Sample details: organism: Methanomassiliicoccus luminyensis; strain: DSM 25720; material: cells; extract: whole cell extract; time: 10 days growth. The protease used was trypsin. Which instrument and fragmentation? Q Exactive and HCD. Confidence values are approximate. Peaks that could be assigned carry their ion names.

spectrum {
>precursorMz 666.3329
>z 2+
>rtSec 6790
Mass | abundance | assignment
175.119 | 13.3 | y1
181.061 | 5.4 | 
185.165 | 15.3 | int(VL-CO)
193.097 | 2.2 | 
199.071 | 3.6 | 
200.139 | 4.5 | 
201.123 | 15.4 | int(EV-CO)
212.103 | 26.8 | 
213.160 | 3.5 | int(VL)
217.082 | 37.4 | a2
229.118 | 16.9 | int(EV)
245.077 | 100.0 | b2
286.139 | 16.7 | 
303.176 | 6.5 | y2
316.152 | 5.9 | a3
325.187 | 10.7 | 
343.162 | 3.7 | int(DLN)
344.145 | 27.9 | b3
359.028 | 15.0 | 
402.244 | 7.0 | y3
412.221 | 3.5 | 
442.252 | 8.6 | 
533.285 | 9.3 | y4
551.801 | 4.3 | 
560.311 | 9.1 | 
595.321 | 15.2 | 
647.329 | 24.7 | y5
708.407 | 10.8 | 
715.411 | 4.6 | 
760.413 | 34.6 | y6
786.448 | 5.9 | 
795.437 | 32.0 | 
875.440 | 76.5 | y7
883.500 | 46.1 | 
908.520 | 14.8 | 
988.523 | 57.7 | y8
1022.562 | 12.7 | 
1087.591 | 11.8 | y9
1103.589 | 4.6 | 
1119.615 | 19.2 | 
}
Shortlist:
1. DEVLDLNMVQR - 0.35
2. DEVLDINMVQR - 0.30
3. DEVIDLNMVQR - 0.30